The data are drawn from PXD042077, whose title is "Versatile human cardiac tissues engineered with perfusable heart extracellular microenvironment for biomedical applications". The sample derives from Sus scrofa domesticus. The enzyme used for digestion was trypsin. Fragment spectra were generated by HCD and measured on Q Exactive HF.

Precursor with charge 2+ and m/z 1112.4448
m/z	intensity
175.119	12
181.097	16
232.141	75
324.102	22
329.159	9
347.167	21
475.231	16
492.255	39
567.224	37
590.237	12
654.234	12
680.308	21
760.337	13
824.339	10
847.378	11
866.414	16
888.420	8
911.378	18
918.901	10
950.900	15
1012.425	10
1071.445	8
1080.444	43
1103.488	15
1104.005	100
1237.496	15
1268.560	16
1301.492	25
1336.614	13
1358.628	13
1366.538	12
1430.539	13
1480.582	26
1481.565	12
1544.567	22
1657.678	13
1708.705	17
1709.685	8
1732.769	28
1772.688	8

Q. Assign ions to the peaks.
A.
y1 +R 175.119
y2 +G 232.141
y3 +N(+0.98) 347.167
y5 +C(+57.02)M(+15.99) 654.234
y7 +GI 824.339
y8 +S 911.378
y9 +T 1012.425
y11 +C(+57.02)E 1301.492
y12 +E 1430.539
y13 +N 1544.567
y14 +I 1657.678
y15 +D 1772.688
y16++ +K 950.900
b2 +YC(+57.02) 324.102
b4 +KD 567.224
b5 +I 680.308
y3-H2O 329.159
y5-CH4SO 590.237
y7-CH4SO 760.337
y8-CH4SO 847.378
y11-CH4SO 1237.496
y12-CH4SO 1366.538
y13-CH4SO 1480.582
y16-CH4SO++ 918.901
p-CH4SO++ 1080.444

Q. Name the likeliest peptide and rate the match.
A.
1. YC(+57.02)KDINEC(+57.02)ETSGIC(+57.02)M(+15.99)N(+0.98)GR [very strong, 99%]

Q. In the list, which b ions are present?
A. b2, b4 and b5.

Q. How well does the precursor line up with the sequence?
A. Theoretical m/z = 1112.4423, thus error = +2.2 ppm.

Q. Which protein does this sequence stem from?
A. Fibrillin-1 (FBN1, Q9TV36), residues 610 to 627; number of other genes with the same peptide: 8.

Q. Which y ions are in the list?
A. y1, y2, y3, y5, y7, y8, y9, y11, y12, y13, y14, y15 and y16.